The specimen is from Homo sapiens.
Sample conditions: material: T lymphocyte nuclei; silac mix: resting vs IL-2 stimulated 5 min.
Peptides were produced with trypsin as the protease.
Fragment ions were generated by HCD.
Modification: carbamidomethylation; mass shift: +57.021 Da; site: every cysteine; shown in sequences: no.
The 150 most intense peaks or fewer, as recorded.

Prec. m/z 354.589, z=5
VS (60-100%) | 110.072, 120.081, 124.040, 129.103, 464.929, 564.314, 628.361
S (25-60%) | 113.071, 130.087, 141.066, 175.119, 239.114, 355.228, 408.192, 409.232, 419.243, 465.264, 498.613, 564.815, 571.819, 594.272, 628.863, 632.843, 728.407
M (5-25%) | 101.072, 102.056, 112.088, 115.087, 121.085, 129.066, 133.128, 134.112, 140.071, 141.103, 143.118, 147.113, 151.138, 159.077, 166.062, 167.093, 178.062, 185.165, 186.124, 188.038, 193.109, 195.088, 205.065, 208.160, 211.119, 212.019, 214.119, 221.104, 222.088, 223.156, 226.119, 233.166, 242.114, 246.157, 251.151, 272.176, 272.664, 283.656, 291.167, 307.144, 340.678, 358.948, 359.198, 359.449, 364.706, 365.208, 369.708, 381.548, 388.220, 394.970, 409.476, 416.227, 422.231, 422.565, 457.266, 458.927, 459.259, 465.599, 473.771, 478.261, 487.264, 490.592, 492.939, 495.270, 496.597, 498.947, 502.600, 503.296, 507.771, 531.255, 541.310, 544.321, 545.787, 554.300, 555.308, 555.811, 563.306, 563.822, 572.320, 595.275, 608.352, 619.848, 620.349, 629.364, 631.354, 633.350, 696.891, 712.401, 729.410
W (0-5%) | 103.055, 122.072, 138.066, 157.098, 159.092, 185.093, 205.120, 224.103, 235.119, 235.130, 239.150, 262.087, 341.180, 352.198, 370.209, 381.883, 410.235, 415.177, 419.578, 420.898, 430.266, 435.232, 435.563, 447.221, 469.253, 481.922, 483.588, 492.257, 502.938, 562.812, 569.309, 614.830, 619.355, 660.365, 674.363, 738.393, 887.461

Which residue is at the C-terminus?
The residue is lysine (K).

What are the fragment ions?
147.113 [y1]; 291.167 [y3]; 388.220 [y4]; 544.321 [y5]; 272.664 [y5++]; 887.461 [y8]; 571.819 [y10++]; 381.548 [y10+++]; 628.361 [y11++]; 419.243 [y11+++]; 696.891 [y12++]; 464.929 [y12+++]; 498.613 [y13+++]; 129.066 [b2]; 129.103 [y1-H2O]; 130.087 [y1-NH3]; 370.209 [y4-H2O]; 435.232 [y8-H2O++]; 562.812 [y10-H2O++]; 563.306 [y10-NH3++]; 619.355 [y11-H2O++]; 619.848 [y11-NH3++]; 101.072 [a2]; 224.103 [int. PGS-H2O]; 242.114 [int. PGS]; 352.198 [int. THI]; 102.056 [Imm-E]; 110.072 [Imm-H]; 112.088 [Imm-R-NH3]; 381.883 [y10+++ isotope]; 419.578 [y11+++ isotope]; 465.264 [y12+++ isotope]; 465.599 [y12+++ 2nd isotope]; 498.947 [y13+++ isotope]; 572.320 [y10++ isotope]; 620.349 [y11-NH3++ isotope]; 628.863 [y11++ isotope]; 629.364 [y11++ 2nd isotope]

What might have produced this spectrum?
AGM(+15.99)THIVREVDRPGSK, probability 99%